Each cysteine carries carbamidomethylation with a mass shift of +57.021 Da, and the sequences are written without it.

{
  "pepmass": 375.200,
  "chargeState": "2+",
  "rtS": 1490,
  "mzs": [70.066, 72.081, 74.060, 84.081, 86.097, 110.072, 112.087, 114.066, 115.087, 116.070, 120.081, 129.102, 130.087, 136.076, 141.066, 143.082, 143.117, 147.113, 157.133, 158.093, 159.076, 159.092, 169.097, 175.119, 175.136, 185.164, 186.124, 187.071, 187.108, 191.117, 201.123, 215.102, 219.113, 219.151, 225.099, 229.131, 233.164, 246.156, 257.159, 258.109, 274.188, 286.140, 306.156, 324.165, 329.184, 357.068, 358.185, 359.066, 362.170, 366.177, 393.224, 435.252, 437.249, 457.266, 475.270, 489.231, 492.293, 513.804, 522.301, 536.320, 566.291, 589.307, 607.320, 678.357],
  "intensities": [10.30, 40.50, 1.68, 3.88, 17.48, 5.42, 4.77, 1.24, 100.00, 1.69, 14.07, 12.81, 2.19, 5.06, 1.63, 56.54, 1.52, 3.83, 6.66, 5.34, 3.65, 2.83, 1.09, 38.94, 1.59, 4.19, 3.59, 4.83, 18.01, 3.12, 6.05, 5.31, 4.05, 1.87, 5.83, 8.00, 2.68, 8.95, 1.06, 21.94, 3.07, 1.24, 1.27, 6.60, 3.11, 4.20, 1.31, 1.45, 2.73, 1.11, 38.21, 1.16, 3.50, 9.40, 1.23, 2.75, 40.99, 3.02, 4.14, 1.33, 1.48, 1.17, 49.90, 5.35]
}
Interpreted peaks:
m/z 72.081: immonium V
m/z 112.087: immonium R-NH3
m/z 115.087: a(2)
m/z 120.081: immonium F
m/z 143.082: b(2)
m/z 158.093: y(1)-NH3
m/z 159.076: int. AD-CO
m/z 175.119: y(1)
m/z 187.071: int. AD
m/z 187.108: int. DV-CO
m/z 191.117: int. FA-CO
m/z 215.102: int. DV
m/z 219.113: int. FA
m/z 229.131: y(2)-NH3
m/z 246.156: y(2)
m/z 258.109: b(3)
m/z 286.140: int. ADV
m/z 362.170: int. DVF
m/z 393.224: y(3)
m/z 475.270: y(4)-NH3
m/z 492.293: y(4)
m/z 589.307: y(5)-H2O
m/z 607.320: y(5)
m/z 678.357: y(6)
Possible peptides:
- AADVFAR (99%)
PTMs: none
Elemental formula: C33H52N10O10
Calculated monoisotopic mass: 748.3868 Da
Matched intensity: 76%
Organism: Frankia alni
Precursor neutral mass: 748.385 Da
Stretches of unproven order: none

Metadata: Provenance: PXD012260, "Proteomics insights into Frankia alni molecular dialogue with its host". Source species: Frankia alni ACN14a. Sample details: strain: ACN14a. Protein digestion was performed with trypsin. The spectra were recorded on Q Exactive.